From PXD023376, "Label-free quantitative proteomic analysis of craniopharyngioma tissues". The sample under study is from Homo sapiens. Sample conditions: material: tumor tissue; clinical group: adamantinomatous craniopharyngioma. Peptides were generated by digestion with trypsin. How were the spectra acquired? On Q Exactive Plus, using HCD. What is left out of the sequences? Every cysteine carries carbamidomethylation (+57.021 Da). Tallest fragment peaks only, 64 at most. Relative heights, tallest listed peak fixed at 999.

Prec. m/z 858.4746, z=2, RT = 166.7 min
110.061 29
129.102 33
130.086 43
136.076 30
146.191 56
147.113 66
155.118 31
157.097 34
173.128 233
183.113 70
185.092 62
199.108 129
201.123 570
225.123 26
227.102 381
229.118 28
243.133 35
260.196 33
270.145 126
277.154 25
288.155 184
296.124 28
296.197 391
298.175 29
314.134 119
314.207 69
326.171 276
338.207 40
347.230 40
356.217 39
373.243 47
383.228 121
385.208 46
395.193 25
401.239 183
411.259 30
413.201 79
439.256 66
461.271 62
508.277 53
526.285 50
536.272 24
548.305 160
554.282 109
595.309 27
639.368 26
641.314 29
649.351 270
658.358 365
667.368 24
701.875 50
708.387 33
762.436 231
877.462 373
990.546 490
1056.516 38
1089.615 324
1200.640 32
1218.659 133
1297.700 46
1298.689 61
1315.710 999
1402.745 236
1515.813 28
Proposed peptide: LSLSPEVLDLTSNSLK
Match probability: 0.99
Competing matches: none found
Elemental formula: C75H130N18O27
Calculated monoisotopic mass: 1714.9353 Da
Precursor error: -0.4 ppm
Matched intensity: 92%
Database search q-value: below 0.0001
Source protein: Laminin subunit alpha-3 (LAMA3, Q16787)
Protein positions: 2904-2919
Organism: Homo sapiens
Order not fixed by the main ion series: L1-S2
Peak labels: y1-H2O = 129.102; y1-NH3 = 130.086; y1 = 147.113; internal-SP-CO = 157.097; a2 = 173.128; b2-H2O = 183.113; internal-SP = 185.092; internal-PE-CO = 199.108; b2 = 201.123; internal-PE = 227.102; internal-EV = 229.118; y2 = 260.196; internal-SLS-H2O = 270.145; internal-SLS = 288.155; internal-SPE-H2O = 296.124; b3-H2O = 296.197; internal-LSP = 298.175; internal-SPE = 314.134; b3 = 314.207; internal-PEV = 326.171; y3 = 347.230; a4 = 373.243; b4-H2O = 383.228; internal-SLSP = 385.208; b4 = 401.239; internal-SPEV = 413.201; internal-PEVL = 439.256; y4 = 461.271; y5 = 548.305; internal-PEVLD = 554.282; y6 = 649.351; y12(2+) = 658.358; internal-PEVLDL = 667.368; y13(2+) = 701.875; b7-H2O = 708.387; y7 = 762.436; y8 = 877.462; y9 = 990.546; y10 = 1089.615; y11-H2O = 1200.640; y11 = 1218.659; y12-H2O = 1297.700; y12-NH3 = 1298.689; y12 = 1315.710; y13 = 1402.745; y14 = 1515.813